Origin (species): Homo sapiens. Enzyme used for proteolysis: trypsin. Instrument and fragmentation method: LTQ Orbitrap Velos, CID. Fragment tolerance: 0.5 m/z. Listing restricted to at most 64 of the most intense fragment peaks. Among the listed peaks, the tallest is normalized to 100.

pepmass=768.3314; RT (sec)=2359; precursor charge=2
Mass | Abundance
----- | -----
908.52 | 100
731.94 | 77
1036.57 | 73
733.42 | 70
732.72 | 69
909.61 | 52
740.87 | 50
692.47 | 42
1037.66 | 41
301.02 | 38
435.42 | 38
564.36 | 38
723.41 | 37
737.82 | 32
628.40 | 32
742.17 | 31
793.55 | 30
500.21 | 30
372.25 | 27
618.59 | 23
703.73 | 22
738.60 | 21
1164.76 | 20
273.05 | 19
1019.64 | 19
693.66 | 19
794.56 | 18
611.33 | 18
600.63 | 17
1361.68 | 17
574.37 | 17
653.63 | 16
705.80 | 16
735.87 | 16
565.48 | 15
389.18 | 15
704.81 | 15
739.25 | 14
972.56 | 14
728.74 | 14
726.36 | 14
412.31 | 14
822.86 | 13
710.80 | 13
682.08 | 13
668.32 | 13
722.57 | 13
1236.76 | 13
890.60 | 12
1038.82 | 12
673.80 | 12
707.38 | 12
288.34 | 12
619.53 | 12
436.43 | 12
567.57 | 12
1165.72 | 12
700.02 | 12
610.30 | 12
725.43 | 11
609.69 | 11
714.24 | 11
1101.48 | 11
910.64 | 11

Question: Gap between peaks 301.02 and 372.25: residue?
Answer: The gap is 71.23, which matches alanine (A), residue mass 71.04.

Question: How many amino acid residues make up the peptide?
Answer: It has 12 residues.

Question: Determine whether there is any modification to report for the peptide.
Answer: Modified: yes (phosphorylation on Y2).

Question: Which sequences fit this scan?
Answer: GY[Phospho]AQQDTQEFLR - confident, 99%

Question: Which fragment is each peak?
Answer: 288.34 y2, 435.42 y3, 564.36 y4, 692.47 y5, 793.55 y6, 908.52 y7, 1036.57 y8, 1164.76 y9, 618.59 y10++, 301.02 b2, 372.25 b3, 500.21 b4, 628.40 b5, 972.56 b8, 1101.48 b9, 1361.68 b11, 890.60 y7-H2O, 1019.64 y8-NH3, 610.30 b5-H2O, 611.33 b5-NH3, 725.43 b6-H2O, 726.36 b6-NH3, 273.05 a2, 436.43 y3 isotope, 565.48 y4 isotope, 693.66 y5 isotope, 794.56 y6 isotope, 909.61 y7 isotope, 1037.66 y8 isotope, 1165.72 y9 isotope

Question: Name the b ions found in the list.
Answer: b2, b3, b4, b5, b8, b9 and b11.